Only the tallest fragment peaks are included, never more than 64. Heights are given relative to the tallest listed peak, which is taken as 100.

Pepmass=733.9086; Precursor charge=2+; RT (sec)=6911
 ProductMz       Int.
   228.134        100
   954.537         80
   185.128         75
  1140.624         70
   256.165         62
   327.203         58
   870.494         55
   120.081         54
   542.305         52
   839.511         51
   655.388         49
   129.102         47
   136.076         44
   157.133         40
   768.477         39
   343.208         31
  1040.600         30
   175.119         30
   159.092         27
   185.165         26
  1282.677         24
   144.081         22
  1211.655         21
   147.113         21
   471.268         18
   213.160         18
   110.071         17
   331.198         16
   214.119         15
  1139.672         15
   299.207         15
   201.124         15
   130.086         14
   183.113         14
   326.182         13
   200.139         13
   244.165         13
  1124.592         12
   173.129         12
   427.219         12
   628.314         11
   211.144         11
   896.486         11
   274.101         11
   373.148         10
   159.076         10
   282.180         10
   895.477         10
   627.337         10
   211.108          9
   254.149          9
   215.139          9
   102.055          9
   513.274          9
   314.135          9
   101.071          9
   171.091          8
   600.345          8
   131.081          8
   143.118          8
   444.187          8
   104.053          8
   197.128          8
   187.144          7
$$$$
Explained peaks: 101.071 is imm(Q); 157.133 is a2; 159.092 is imm(W); 175.119 is y1; 185.128 is b2; 214.119 is internal AAA; 256.165 is b3; 299.207 is a4; 326.182 is y3-NH3; 327.203 is b4; 343.208 is y3; 373.148 is internal AWD; 444.187 is internal AAWD; 471.268 is y4; 542.305 is y5; 628.314 is b6; 655.388 is y6; 768.477 is y7; 839.511 is y8; 954.537 is y9; 1140.624 is y10; 1211.655 is y11
Possible peptides: {"LAAAWDALIAQPAR": "almost certain, 99%"}
Modifications: none
Error: -1.0 ppm
Bond coverage: 11 of 13
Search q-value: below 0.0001
Taxon: Mus musculus
Neutral mass: 1465.803 Da
Stretches of unproven order: L1-A2, P12-A13
Another precursor seems to contribute: LNVVGIPSEIISPK/2 at m/z 733.43, with 147.113 is y1; 228.134 is b2; 244.165 is y2; 331.198 is y3; 870.494 is y8; 1040.600 is y10; 1139.672 is y11

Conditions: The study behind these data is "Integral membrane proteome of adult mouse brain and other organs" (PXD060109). Organism(s): Mus musculus. Experimental condition: genotype: wild type; material: skeletal muscle; extract: integral membrane fraction (carbonate-extracted); time: adult. For digestion, trypsin was used.